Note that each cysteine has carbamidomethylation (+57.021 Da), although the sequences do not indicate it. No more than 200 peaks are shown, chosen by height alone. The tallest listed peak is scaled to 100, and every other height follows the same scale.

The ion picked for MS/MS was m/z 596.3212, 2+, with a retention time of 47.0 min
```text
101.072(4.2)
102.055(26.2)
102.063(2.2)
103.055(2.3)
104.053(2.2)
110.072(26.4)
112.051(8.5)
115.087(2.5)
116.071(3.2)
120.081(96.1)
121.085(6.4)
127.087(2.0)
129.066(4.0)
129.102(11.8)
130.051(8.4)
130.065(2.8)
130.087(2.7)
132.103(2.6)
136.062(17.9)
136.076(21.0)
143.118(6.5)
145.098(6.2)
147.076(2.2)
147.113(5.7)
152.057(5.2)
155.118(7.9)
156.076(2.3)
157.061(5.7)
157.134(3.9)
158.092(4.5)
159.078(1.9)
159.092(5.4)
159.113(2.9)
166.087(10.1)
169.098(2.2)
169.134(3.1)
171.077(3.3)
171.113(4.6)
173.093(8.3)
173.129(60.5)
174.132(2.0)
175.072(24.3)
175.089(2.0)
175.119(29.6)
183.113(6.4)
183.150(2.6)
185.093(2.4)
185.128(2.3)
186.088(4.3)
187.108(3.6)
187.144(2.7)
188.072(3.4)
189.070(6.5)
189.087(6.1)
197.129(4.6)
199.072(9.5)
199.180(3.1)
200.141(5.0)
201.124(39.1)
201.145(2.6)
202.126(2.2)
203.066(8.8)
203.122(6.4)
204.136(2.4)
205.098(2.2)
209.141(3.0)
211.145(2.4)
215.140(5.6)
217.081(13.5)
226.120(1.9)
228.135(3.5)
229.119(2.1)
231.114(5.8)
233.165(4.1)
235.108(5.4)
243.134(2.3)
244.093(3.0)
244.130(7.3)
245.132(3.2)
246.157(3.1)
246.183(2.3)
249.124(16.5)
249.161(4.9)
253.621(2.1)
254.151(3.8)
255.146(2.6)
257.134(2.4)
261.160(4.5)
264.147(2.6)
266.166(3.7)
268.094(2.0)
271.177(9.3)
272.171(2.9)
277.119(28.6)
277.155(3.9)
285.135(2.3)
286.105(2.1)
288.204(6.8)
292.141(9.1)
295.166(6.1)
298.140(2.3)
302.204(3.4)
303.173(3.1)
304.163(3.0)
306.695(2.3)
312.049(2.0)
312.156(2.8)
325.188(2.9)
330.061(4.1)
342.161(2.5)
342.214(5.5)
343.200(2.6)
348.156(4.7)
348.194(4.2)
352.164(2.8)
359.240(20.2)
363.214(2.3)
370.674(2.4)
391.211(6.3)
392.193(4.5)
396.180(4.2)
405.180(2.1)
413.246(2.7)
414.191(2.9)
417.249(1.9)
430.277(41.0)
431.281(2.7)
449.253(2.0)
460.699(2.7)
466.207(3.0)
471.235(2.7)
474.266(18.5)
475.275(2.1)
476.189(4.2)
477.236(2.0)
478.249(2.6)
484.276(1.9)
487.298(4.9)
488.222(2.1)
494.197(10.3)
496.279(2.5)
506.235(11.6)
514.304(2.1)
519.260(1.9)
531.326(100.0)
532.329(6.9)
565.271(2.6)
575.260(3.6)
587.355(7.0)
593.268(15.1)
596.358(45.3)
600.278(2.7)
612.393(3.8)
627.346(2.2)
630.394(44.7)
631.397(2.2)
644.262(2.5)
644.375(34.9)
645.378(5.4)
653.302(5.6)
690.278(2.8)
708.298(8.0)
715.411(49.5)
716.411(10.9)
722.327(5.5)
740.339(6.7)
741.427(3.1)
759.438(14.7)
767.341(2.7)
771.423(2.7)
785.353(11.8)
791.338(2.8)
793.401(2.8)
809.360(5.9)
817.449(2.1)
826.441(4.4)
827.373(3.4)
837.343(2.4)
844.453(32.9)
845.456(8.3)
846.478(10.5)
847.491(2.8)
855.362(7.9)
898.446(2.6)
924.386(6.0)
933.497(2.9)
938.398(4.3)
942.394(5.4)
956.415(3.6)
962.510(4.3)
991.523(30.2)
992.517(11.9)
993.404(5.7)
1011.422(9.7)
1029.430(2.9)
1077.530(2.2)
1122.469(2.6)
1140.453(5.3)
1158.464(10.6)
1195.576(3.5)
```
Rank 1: SLFEAGLGLER, probability 0.98
Molecular formula: C53H86N14O17
Precursor mass error: -1.4 ppm
Cleavages seen: 9 of 10
Source protein: Clathrin heavy chain (CHC1, P22137)
Protein positions: 1307-1317
Observed mass: 1190.628 Da
Identified fragments: 175.119 (y1); 304.163 (y2); 417.249 (y3); 474.266 (y4); 587.355 (y5); 644.375 (y6); 715.411 (y7); 844.453 (y8); 991.523 (y9); 201.124 (b2); 348.194 (b3); 477.236 (b4); 158.092 (y1-NH3); 627.346 (y6-NH3); 826.441 (y8-H2O); 183.113 (b2-H2O); 173.129 (a2); 228.135 (internal GLG); 348.156 (internal FEA); 405.180 (internal FEAG); 102.055 (immonium E); 120.081 (immonium F); 121.085 (immonium F 13C); 174.132 (a2 13C); 202.126 (b2 13C); 645.378 (y6 13C); 716.411 (y7 13C); 845.456 (y8 13C)

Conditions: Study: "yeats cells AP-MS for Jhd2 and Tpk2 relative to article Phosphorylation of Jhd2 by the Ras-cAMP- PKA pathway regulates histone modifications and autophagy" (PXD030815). Biological source: Saccharomyces cerevisiae. The sample: material: affinity-purified protein complexes from cell lysate; medium: YPD rich medium; time: grown to OD600 1.0; extract: anti-FLAG or IgG bead affinity purification, on-bead trypsin digest. Digestion protease: trypsin. Peptides were fragmented with HCD and the spectra were recorded on Q Exactive HF.